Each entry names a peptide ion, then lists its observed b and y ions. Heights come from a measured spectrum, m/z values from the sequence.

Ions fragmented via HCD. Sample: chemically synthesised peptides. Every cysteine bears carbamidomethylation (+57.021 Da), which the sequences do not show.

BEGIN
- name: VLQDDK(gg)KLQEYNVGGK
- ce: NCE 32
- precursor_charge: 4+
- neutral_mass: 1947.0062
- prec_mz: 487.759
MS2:
147.113 ... 18% (y1)
180.616 ... 2% (y4^2)
204.134 ... 23% (y2)
213.160 ... 29% (b2)
261.156 ... 100% (y3)
319.169 ... 2% (y6^2)
341.218 ... 4% (b3)
360.224 ... 43% (y4)
447.719 ... 1% (y8^2)
456.245 ... 3% (b4)
474.267 ... 41% (y5)
504.261 ... 2% (y9^2)
530.270 ... 3% (b12^3)
571.272 ... 1% (b5)
579.292 ... 5% (y14^3)
582.300 ... 1% (b14^3)
616.987 ... 3% (y15^3)
637.330 ... 23% (y6)
656.349 ... 2% (b10^2)
689.378 ... 3% (y11^2)
737.880 ... 2% (b11^2)
746.891 ... 4% (y12^2)
766.373 ... 18% (y7)
794.902 ... 2% (b12^2)
804.405 ... 14% (y13^2)
868.434 ... 3% (y14^2)
894.432 ... 8% (y8)
1007.516 ... 5% (y9)
END

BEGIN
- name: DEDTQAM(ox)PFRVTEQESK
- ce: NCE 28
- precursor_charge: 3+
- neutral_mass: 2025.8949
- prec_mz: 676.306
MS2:
147.113 ... 11% (y1)
234.145 ... 24% (y2)
245.077 ... 54% (b2)
360.104 ... 19% (b3)
363.187 ... 3% (y3)
461.151 ... 14% (b4)
488.757 ... 3% (y8^2)
491.246 ... 8% (y4)
610.817 ... 62% (y10^2)
620.289 ... 8% (y5)
684.335 ... 35% (y11^2)
719.853 ... 86% (y12^2)
721.336 ... 5% (y6)
783.883 ... 57% (y13^2)
820.405 ... 3% (y7)
834.406 ... 49% (y14^2)
891.920 ... 100% (y15^2)
1220.627 ... 11% (y10)
END

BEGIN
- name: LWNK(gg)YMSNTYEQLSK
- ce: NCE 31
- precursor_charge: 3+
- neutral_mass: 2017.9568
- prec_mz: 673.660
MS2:
147.113 ... 26% (y1)
234.145 ... 53% (y2)
300.171 ... 88% (b2)
347.229 ... 32% (y3)
384.200 ... 5% (y6^2)
414.214 ... 16% (b3)
475.287 ... 32% (y4)
576.269 ... 6% (b8^2)
604.330 ... 73% (y5)
656.351 ... 22% (b4)
767.393 ... 100% (y6)
803.383 ... 18% (y12^2)
819.415 ... 36% (b5)
860.404 ... 19% (y13^2)
868.441 ... 65% (y7)
950.455 ... 17% (b6)
953.444 ... 12% (y14^2)
982.484 ... 34% (y8)
1037.487 ... 8% (b7)
1069.516 ... 72% (y9)
1200.557 ... 27% (y10)
1363.620 ... 24% (y11)
END

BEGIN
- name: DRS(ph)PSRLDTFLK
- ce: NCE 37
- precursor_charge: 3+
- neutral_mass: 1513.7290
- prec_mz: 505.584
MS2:
147.113 ... 100% (y1)
260.197 ... 29% (y2)
272.135 ... 17% (b2)
390.163 ... 12% (b6^2)
407.265 ... 3% (y3)
439.134 ... 33% (b3)
446.705 ... 21% (b7^2)
504.219 ... 89% (b8^2)
508.313 ... 10% (y4)
538.809 ... 17% (y9^2)
554.743 ... 43% (b9^2)
623.340 ... 6% (y5)
628.277 ... 17% (b10^2)
684.819 ... 3% (b11^2)
736.424 ... 3% (y6)
779.320 ... 1% (b6)
1007.431 ... 2% (b8)
1255.547 ... 1% (b10)
END

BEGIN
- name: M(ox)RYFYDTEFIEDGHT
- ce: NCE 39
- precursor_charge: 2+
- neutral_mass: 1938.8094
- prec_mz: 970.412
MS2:
257.124 ... 100% (y2)
304.144 ... 14% (b2)
314.146 ... 43% (y3)
429.173 ... 36% (y4)
558.215 ... 20% (y5)
614.276 ... 9% (b4)
671.299 ... 18% (y6)
892.366 ... 32% (b6)
993.413 ... 11% (b7)
1122.456 ... 52% (b8)
1269.525 ... 16% (b9)
END

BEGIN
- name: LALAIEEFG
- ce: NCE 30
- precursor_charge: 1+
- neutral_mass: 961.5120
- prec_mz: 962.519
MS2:
185.128 ... 33% (b2)
223.108 ... 11% (y2)
298.213 ... 73% (b3)
352.150 ... 3% (y3)
369.250 ... 100% (b4)
481.193 ... 2% (y4)
482.334 ... 12% (b5)
594.277 ... 1% (y5)
611.376 ... 8% (b6)
740.419 ... 4% (b7)
END